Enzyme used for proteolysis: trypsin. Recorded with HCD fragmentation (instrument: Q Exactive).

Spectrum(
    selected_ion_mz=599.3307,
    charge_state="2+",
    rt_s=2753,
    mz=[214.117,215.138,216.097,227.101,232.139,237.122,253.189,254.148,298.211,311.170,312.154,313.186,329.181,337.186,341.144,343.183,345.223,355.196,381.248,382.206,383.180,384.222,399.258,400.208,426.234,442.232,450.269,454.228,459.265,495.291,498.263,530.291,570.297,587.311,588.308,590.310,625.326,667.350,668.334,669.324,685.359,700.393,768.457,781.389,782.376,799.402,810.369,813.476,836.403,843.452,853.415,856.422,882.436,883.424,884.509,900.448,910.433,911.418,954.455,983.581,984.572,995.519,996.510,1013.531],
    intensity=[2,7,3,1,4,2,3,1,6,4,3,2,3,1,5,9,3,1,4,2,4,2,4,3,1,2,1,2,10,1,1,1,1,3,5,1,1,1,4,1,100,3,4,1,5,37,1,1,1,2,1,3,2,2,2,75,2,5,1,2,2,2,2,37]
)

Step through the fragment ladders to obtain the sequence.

Precursor record: m/z 599.3307 | charge 2+ | neutral mass 1196.647 Da.

y ladder (C-terminus first), start = water + proton (19.018):
y2 232.139: +213.121 = a gap, perhaps G + R, or N + V
y3 345.223: +113.084 = L/I
y4 459.265: +114.042 = N
y5 588.308: +129.043 = E
y6 685.359: +97.051 = P
y7 799.402: +114.043 = N
y8 900.448: +101.046 = T
y9 1013.531: +113.083 = L/I
End of the y ladder to MH+: 184.12 = a gap, perhaps A + L/I

b ladder, starting at 1.007 for a proton, read from the N-terminus:
b(n) 298.211: +297.204 = residues left unassigned
b(n) 399.258: +101.047 = T

These steps get as far as <184.12>LTNPENL<213.121>, leaving the gaps open. Leu and Ile weigh the same, so both are written L.

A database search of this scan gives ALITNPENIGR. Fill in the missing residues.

AL weighs 184.121, for the gap of 184.12.
GR weighs 213.123, for the gap of 213.121.
Calculated mass 1196.651 Da; observed 1196.647 Da.

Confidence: 99%
Assignments: 215.138 = internal IT | 216.097 = internal TN | 227.101 = internal PE | 232.139 = y2 | 298.211 = b3 | 311.170 = internal ITN-H2O | 329.181 = internal ITN | 341.144 = internal NPE | 343.183 = y6++ | 345.223 = y3 | 381.248 = b4-H2O | 399.258 = b4 | 400.208 = y7++ | 426.234 = internal ITNP | 454.228 = internal PENI | 459.265 = y4 | 495.291 = b5-H2O | 498.263 = y9-H2O++ | 570.297 = y5-H2O | 588.308 = y5 | 667.350 = y6-H2O | 668.334 = y6-NH3 | 685.359 = y6 | 781.389 = y7-H2O | 782.376 = y7-NH3 | 799.402 = y7 | 836.403 = b8-NH3 | 882.436 = y8-H2O | 883.424 = y8-NH3 | 900.448 = y8 | 995.519 = y9-H2O | 996.510 = y9-NH3 | 1013.531 = y9